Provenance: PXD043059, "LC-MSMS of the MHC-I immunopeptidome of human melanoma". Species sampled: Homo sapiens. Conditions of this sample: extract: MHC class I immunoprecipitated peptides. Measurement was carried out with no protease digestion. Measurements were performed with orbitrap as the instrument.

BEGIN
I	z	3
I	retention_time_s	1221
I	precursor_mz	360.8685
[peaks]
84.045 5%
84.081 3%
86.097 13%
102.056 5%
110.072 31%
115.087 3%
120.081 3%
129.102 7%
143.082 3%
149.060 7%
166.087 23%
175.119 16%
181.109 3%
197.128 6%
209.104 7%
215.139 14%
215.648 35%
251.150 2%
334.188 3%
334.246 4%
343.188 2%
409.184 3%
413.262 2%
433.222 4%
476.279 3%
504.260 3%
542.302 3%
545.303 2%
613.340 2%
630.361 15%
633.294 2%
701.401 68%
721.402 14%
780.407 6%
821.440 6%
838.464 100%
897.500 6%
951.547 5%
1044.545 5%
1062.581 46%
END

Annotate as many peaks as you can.
84.05	E-H2O immonium
86.10	L/I immonium
102.06	a1
110.07	H immonium
115.09	AA-CO internal
143.08	AA internal
175.12	y1
181.11	HA-CO internal
209.10	HA internal
215.14	a2
215.65	y3^2+
251.15	LH internal
409.18	HAAE internal
413.26	y3-NH3
433.22	b4-H2O
476.28	y8^2+
504.26	b5-H2O
542.30	y4-NH3
613.34	y5-NH3
630.36	y5
633.29	b6-H2O
701.40	y6
821.44	y7-NH3
838.46	y7
951.55	y8

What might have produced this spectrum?
ELHAAEVRR, almost certain

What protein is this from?
Stathmin-3 (STMN3, Q9NZ72), residues 162 to 170.

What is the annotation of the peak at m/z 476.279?
You are looking at y8^2+ at m/z 476.279, which corresponds to the last 8 residues (LHAAEVRR), charge 2+.

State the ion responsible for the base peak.
m/z 838.464: y7, the last 7 residues (HAAEVRR), charge 1+.